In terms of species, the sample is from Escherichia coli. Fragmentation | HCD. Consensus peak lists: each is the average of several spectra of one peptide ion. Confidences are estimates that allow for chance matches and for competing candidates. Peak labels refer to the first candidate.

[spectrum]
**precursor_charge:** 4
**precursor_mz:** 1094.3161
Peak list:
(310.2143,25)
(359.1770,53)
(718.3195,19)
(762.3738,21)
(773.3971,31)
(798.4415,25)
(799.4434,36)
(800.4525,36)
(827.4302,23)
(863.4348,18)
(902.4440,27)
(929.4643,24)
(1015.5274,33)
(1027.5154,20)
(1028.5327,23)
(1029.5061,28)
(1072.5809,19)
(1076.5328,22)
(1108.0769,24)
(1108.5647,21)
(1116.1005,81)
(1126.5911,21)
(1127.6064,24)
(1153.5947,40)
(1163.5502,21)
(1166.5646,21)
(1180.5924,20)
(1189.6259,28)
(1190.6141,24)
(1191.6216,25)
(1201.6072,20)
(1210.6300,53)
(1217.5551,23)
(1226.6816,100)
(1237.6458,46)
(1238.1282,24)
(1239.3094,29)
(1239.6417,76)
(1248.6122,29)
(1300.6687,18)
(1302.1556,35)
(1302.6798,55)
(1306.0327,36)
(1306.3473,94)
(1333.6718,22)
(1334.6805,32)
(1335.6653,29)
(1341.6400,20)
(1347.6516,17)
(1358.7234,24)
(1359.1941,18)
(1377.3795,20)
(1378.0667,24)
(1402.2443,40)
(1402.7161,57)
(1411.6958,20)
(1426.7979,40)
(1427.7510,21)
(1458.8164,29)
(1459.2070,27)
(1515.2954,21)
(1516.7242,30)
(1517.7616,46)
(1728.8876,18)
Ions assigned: 1076.5328 (y10), 1189.6259 (y11), 1302.6798 (y12), 1153.5947 (y30 3+), 1306.0327 (y35 3+), 1377.3795 (y37 3+), 1126.5911 (b11), 1239.3094 (b33 3+), 929.4643 (y9-H2O), 1072.5809 (y19-NH3 2+), 1237.6458 (y22-H2O 2+), 1238.1282 (y22-NH3 2+), 1108.5647 (b11-H2O), 1163.5502 (b21-NH3 2+), 1333.6718 (b24-H2O 2+), 1127.6064 (b11 13C), 1190.6141 (y11 13C), 1191.6216 (y11 13C2), 1239.6417 (b33 3+ 13C), 1306.3473 (y35 3+ 13C)
Possible peptides: {"IMN[Deamidated]VSLSGIPLGEWRDLTDDELIDLFKLIENSSSEAKPK": "about even, 55%", "other": "about even, 45%"}